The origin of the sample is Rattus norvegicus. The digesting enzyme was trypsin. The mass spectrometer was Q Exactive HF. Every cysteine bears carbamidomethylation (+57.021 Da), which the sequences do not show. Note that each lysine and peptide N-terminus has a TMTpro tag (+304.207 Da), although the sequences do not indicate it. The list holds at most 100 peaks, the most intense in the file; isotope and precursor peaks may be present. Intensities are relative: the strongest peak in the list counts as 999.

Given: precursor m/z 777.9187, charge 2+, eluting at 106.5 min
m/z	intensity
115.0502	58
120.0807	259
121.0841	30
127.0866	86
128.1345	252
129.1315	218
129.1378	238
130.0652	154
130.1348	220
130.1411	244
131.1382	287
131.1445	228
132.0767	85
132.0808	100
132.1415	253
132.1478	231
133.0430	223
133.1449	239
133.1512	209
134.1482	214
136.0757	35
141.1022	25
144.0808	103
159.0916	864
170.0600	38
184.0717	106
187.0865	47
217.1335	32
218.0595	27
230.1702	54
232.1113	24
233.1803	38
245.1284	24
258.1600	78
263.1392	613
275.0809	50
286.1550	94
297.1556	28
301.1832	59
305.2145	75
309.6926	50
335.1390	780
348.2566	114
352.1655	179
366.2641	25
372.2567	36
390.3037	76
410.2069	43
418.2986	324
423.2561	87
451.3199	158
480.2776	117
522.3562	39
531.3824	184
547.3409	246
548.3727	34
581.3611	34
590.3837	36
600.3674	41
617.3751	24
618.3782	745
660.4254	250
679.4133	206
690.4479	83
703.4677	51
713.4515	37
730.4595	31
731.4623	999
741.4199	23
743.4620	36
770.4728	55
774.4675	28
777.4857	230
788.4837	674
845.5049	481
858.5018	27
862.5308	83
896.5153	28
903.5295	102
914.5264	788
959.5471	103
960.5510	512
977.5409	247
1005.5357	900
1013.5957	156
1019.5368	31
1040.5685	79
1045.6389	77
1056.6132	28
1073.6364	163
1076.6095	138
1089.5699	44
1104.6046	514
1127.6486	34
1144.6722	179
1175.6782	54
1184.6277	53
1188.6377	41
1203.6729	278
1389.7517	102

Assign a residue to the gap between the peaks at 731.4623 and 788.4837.
Observed difference: 57.0214. Matching residue: glycine (G). Residue mass: 57.0215.

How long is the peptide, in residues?
11 residues in total.

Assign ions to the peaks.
[(352.1655, "y2 +WF"), (418.2986, "b1 +I"), (547.3409, "b2 +E"), (618.3782, "b3 +A"), (731.4623, "b4 +L"), (788.4837, "b5 +G"), (845.5049, "b6 +G"), (1005.5357, "b7 +C"), (1104.6046, "b8 +V"), (1203.6729, "b9 +V"), (1389.7517, "b10 +W"), (600.3674, "b3-18"), (713.4515, "b4-18"), (770.4728, "b5-18"), (390.3037, "a1"), (590.3837, "a3"), (703.4677, "a4"), (977.5409, "a7"), (1076.6095, "a8"), (1175.6782, "a9"), (115.0502, "internal-GG"), (218.0595, "internal-GC"), (258.1600, "internal-VW-28"), (275.0809, "internal-GGC"), (286.1550, "internal-VW"), (120.0807, "F immonium"), (133.0430, "C(cam) immonium"), (159.0916, "W immonium"), (305.2145, "intact tag"), (128.1345, "reporter"), (129.1315, "reporter"), (129.1378, "reporter"), (130.1348, "reporter"), (130.1411, "reporter"), (131.1382, "reporter"), (131.1445, "reporter"), (132.1415, "reporter"), (132.1478, "reporter"), (133.1449, "reporter"), (133.1512, "reporter"), (134.1482, "reporter"), (121.0841, "F immonium 13C")]

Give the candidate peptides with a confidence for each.
IEALGGCVVWF (0.99)

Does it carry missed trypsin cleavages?
Zero.

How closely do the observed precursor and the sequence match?
The mass error is -0.5 ppm, as the calculated m/z is 777.9191.

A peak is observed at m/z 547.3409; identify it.
The peak at m/z 547.3409 is the ion b2, which here means the first 2 residues (IE), charge 1+.